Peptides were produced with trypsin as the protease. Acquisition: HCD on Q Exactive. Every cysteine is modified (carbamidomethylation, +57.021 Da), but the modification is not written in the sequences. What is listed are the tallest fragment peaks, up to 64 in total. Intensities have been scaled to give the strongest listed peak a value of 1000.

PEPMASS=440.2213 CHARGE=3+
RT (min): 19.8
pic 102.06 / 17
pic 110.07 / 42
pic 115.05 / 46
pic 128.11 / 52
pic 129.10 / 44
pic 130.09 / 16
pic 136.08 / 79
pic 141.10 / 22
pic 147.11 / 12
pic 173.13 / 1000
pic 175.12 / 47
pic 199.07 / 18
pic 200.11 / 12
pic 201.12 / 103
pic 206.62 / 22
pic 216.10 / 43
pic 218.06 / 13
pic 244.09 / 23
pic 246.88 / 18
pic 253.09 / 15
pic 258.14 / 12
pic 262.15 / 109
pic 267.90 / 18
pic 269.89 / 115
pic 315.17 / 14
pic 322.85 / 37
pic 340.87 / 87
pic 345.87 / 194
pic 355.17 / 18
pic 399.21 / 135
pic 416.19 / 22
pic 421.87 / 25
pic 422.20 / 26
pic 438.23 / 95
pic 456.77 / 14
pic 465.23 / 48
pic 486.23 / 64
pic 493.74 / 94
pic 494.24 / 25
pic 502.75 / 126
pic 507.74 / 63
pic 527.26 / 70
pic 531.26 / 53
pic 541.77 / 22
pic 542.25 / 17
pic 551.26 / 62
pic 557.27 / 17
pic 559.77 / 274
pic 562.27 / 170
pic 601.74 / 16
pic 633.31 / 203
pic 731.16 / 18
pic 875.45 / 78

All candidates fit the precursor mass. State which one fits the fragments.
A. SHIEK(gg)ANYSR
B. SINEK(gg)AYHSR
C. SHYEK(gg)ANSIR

Candidate B.

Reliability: near certain
Fragment assignments:
mz,ion
175.12,y1
262.15,y2
399.21,y3
200.11,y3 2+
562.27,y4
633.31,y5
875.45,y6
438.23,y6 2+
502.75,y7 2+
559.77,y8 2+
201.12,b2
315.17,b3
493.74,y7-H2O 2+
494.24,y7-NH3 2+
551.26,y8-NH3 2+
173.13,a2
216.10,NE-CO internal
244.09,NE internal
486.23,NEK(gg) internal
557.27,NEK(gg)A internal
102.06,immonium E
110.07,immonium H
136.08,immonium Y